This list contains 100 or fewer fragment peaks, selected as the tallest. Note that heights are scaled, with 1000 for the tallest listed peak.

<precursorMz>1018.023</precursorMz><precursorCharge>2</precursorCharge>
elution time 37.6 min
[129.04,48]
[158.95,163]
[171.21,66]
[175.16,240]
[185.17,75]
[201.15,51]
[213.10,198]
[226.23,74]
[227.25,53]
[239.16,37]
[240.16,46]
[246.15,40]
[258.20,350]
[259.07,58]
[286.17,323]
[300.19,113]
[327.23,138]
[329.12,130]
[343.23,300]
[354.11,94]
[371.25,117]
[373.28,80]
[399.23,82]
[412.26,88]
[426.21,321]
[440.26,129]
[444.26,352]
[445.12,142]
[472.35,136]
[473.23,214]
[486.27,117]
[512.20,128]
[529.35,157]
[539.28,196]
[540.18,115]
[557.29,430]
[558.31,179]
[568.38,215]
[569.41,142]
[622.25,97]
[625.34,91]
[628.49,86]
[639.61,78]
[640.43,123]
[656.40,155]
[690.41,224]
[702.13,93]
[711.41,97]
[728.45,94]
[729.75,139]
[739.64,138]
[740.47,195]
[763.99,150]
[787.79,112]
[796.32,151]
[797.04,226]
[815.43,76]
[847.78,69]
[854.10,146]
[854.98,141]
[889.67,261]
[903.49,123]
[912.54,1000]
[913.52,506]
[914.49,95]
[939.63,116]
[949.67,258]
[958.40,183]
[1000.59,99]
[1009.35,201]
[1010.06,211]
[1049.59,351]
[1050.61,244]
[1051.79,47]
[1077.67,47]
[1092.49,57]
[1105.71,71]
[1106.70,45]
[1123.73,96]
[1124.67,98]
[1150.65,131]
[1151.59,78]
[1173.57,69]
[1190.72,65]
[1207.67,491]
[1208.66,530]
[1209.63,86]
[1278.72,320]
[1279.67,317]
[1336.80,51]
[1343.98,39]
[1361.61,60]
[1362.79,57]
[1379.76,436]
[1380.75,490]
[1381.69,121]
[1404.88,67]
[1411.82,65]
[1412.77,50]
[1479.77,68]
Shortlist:
- SAVADLVTAGTHPSC(cam)PKPAR (very strong)
Mods: carbamidomethylation on C15
Molecular formula: C86H143N27O28S
Calculated mass: 2034.0317 Da
Matched intensity: 53%
Bonds covered: 16 of 19
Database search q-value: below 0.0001
Protein match: Indole-3-glycerol phosphate synthase (trpC, A0QX95)
Protein positions: 253-272
Organism: Mycolicibacterium smegmatis
Precursor neutral mass: 2034.031 Da
Order taken from the database: S1-V3, P16-K17
Peaks accounted for: 912.54 -> y8+, 913.52 -> y8+ 13C, 1207.67 -> y11+, 1379.76 -> y13+, 557.29 -> b6+, 444.26 -> b5+, 1049.59 -> y9+, 258.20 -> b3+, 426.21 -> b5-H2O+, 1278.72 -> y12+, 1279.67 -> y12+ 13C, 343.23 -> y3+, 889.67 -> y17++, 1050.61 -> y9+ 13C, 175.16 -> y1+, 690.41 -> y13++, 568.38 -> y5+, 1009.35 -> precursor-H2O++, 539.28 -> b6-H2O+, 558.31 -> b6+ 13C, 529.35 -> a6+, 656.40 -> b7+, 854.10 -> y16++, 445.12 -> b5+ 13C, 1150.65 -> y10+, 329.12 -> b4+, 711.41 -> y6-NH3+, 1123.73 -> b12+, 728.45 -> y6+, 628.49 -> a7+, 1151.59 -> y10+ 13C, 815.43 -> y7+, 1105.71 -> b12-H2O+, 1190.72 -> y11-NH3+, 240.16 -> b3-H2O+, 1106.70 -> b12-H2O+ 13C, 246.15 -> y2+

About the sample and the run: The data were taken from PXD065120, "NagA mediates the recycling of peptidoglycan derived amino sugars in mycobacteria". Material from Mycolicibacterium smegmatis was analysed. Sample conditions: material: whole cells; medium: Middlebrook 7H9; time: mid-exponential phase (OD600 0.8); genotype: wild type. For digestion, trypsin was used. Data acquired on Orbitrap Fusion. Fragment masses are of low resolution, good to about 0.5 m/z.